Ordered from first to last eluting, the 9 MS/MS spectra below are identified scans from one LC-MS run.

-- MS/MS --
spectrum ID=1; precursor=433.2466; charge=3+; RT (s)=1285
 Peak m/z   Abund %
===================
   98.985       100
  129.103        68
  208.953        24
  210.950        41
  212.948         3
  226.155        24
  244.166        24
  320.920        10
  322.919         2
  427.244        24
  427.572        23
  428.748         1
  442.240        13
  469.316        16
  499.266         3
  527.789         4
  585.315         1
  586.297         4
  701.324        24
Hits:
  RVADGSDKPKPK	0.99
Mods: none | Calculated mass: 1296.7150 Da | Explained intensity: 56% | Protein: Transcription termination/antitermination protein NusG (nusG, Q88QP6) | Precursor neutral mass: 1296.718 Da
Annotation:
- 129.10: y1-H2O
- 226.16: y2-H2O
- 244.17: y2
- 427.24: precursor-H2O+++
- 427.57: precursor-NH3+++
- 428.75: y8++
- 442.24: b4
- 469.32: y4
- 499.27: b5
- 527.79: b10++
- 586.30: b6
- 701.32: b7

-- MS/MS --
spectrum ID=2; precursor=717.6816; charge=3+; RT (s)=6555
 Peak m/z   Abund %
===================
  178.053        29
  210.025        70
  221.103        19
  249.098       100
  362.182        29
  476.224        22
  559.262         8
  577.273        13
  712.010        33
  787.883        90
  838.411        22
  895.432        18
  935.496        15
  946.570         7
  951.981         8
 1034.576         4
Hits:
  (-17.03)-QHLNTPSEEGQTLRDSVEK	0.90
Mods: cyclisation to pyroglutamate on the N-terminus | Calculated mass: 2150.0240 Da | Explained intensity: 74% | Protein: Putative Fis-like DNA-binding protein (PP_4821, Q88DK4) | Precursor neutral mass: 2150.023 Da
Annotation:
- 221.10: a2
- 249.10: b2
- 362.18: b3
- 476.22: b4
- 559.26: b5-H2O
- 577.27: b5
- 712.01: precursor-NH3+++
- 787.88: b14++
- 838.41: y15++
- 895.43: y16++
- 951.98: y17++

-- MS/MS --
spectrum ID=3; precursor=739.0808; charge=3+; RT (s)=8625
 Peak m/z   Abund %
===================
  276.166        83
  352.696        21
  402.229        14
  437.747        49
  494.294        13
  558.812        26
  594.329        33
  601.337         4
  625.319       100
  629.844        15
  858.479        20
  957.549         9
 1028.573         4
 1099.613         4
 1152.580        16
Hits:
  RPLAEHVAIEAAVEKLQNAR	0.90
Mods: none | Calculated mass: 2214.2233 Da | Explained intensity: 51% | Protein: Acetolactate synthase (PP_1157, Q877U6) | Precursor neutral mass: 2214.221 Da
Annotation:
- 352.70: b6++
- 402.23: b7++
- 437.75: b8++
- 494.29: b9++
- 558.81: b10++
- 594.33: b11++
- 601.34: y5
- 629.84: b12++
- 858.48: y7
- 957.55: y8
- 1028.57: y9
- 1099.61: y10

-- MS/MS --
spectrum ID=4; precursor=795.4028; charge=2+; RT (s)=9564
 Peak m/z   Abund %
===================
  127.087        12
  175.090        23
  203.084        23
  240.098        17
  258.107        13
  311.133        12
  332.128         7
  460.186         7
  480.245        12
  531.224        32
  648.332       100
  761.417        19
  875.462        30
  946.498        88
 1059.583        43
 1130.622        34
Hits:
  AMEQAIANLPAGFEK	0.99
Mods: none | Calculated mass: 1588.7919 Da | Explained intensity: 95% | Protein: 3-hydroxy acid dehydrogenase, NADP-dependent / malonic semialdehyde reductase (ydfG, Q88DG3) | Precursor neutral mass: 1588.791 Da
Annotation:
- 175.09: a2
- 203.08: b2
- 240.10: internal EQ-H2O
- 258.11: internal EQ
- 332.13: b3
- 460.19: b4
- 480.25: y4
- 531.22: b5
- 648.33: y6
- 761.42: y7
- 875.46: y8
- 946.50: y9
- 1059.58: y10
- 1130.62: y11

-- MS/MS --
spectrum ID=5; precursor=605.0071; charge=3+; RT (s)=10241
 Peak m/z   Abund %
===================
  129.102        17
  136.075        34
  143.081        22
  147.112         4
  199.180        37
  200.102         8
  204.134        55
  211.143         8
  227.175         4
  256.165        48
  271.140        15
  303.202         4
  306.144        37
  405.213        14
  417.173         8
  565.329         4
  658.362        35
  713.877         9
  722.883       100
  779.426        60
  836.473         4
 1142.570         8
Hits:
  AALIEADDSLRIELVGK	0.99
Mods: none | Calculated mass: 1811.9993 Da | Explained intensity: 75% | Protein: Isocitrate dehydrogenase [NADP] (idh, Q88FS1) | Precursor neutral mass: 1811.999 Da
Annotation:
- 129.10: y1-H2O
- 143.08: b2
- 147.11: y1
- 199.18: internal LI-CO
- 204.13: y2
- 227.18: internal LI
- 256.17: b3
- 303.20: y3
- 565.33: y10++
- 658.36: y12++
- 713.88: y13-H2O++
- 722.88: y13++
- 779.43: y14++

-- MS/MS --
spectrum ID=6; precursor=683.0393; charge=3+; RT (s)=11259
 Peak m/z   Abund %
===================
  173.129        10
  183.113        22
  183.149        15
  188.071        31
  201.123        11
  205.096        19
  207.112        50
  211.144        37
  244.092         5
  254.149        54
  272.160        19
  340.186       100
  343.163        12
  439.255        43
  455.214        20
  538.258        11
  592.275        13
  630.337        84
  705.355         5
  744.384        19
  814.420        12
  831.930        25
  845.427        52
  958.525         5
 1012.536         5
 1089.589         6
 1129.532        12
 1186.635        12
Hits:
  LSAIPEHLDLITNPMLNR	0.90
Mods: none | Calculated mass: 2046.0932 Da | Explained intensity: 68% | Protein: Site-specific recombinase, phage integrase family (PP_1962, Q88LH0) | Precursor neutral mass: 2046.096 Da
Annotation:
- 173.13: a2
- 183.11: b2-H2O
- 183.15: internal IP-CO
- 201.12: b2
- 211.14: internal IP
- 254.15: b3-H2O
- 272.16: b3
- 340.19: internal IPE
- 592.28: internal PEHLD
- 630.34: y5
- 705.36: internal PEHLDL
- 744.38: y6
- 814.42: b15-H2O++
- 831.93: y14++
- 845.43: y7
- 1089.59: b10

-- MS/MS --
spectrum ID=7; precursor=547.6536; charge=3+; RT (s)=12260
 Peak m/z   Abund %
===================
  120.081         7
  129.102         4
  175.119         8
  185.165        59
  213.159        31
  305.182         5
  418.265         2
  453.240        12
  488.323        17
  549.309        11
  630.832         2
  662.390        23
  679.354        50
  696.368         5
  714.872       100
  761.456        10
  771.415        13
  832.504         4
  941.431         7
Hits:
  QLQATPGLAVIMLSAK	0.90
Mods: none | Calculated mass: 1639.9331 Da | Explained intensity: 31% | Protein: DNA-binding response regulator (gltR-I, Q88R63) | Precursor neutral mass: 1639.939 Da
Annotation:
- 129.10: y1-H2O
- 305.18: y3
- 418.27: y4
- 549.31: y5
- 662.39: y6
- 679.35: b7-NH3
- 696.37: b7
- 761.46: y7
- 832.50: y8

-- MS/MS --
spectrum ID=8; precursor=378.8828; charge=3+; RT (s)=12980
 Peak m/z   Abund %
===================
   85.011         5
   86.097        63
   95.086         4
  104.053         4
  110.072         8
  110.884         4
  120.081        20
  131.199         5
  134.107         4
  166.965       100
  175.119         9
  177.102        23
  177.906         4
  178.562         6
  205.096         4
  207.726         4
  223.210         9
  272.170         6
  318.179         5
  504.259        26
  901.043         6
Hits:
  GFLSILMTPR	0.99
Mods: none | Calculated mass: 1133.6267 Da | Explained intensity: 50% | Protein: PhoH family protein (PP_1291, Q88NC1) | Precursor neutral mass: 1133.627 Da
Annotation:
- 86.10: immonium L/I
- 104.05: immonium M
- 120.08: immonium F
- 175.12: y1
- 177.10: a2
- 205.10: b2
- 272.17: y2
- 318.18: b3
- 504.26: y4

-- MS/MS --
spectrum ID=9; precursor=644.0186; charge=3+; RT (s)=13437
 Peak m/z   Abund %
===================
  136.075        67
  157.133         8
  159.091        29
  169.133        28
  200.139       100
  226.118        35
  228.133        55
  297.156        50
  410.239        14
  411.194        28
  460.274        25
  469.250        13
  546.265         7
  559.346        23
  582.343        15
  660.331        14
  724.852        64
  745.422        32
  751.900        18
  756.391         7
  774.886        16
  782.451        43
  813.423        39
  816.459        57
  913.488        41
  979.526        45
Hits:
  NLSLPQGQLYAWVALEK	0.90
Mods: none | Calculated mass: 1929.0360 Da | Explained intensity: 66% | Protein: Iron-chelator utilization protein (PP_1056, Q88NZ7) | Precursor neutral mass: 1929.034 Da
Annotation:
- 136.08: immonium Y
- 159.09: immonium W
- 200.14: a2
- 226.12: internal PQ
- 228.13: b2
- 297.16: b3-H2O
- 410.24: b4-H2O
- 411.19: internal PQGQ
- 460.27: y4
- 559.35: y5
- 745.42: y6
- 751.90: y13++
- 816.46: y7
- 979.53: y8

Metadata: Material from Pseudomonas putida KT2440 was analysed. Sample conditions: strain: PaW85 (KT2440 isogenic); material: whole cells; genotype: rluA deletion; medium: M9 glucose + casamino acids; time: mid-log phase. Protein cleavage by trypsin. Note that the instrument was LTQ Orbitrap XL.